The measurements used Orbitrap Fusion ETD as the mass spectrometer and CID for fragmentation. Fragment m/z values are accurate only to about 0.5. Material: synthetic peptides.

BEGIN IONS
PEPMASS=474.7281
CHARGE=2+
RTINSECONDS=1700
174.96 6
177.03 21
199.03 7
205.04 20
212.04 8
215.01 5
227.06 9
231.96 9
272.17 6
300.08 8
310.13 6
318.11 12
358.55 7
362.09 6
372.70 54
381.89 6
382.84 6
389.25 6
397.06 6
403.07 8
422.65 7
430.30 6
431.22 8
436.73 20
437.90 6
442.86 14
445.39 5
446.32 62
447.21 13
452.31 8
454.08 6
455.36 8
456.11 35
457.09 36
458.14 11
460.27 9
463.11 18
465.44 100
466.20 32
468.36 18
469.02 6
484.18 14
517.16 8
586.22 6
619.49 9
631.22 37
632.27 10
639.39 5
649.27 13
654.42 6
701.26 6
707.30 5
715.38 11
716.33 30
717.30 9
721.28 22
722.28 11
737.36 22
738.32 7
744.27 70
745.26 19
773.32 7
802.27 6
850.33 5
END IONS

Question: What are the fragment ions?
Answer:
- precursor-H2O++, 465.44
- y6+, 744.27
- y7++, 446.32
- y6++, 372.70
- y5+, 631.22
- a2+, 177.03
- b2+, 205.04
- y6+ isotope, 745.26
- y4+, 484.18
- b3+, 318.11
- y5+ isotope, 632.27
- b3-H2O+, 300.08
- y3+, 397.06
- b7+, 802.27
- y2+, 310.13

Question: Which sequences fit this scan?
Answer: GFLM(ox)SSYK - confident, 99%

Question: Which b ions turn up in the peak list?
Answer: b2, b3 and b7.

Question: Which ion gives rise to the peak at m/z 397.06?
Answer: The peak at m/z 397.06 belongs to y3+, i.e. the last 3 residues (SYK), charge 1+.

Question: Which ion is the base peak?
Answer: m/z 465.44 corresponds to precursor-H2O++, i.e. the whole peptide after loss of water.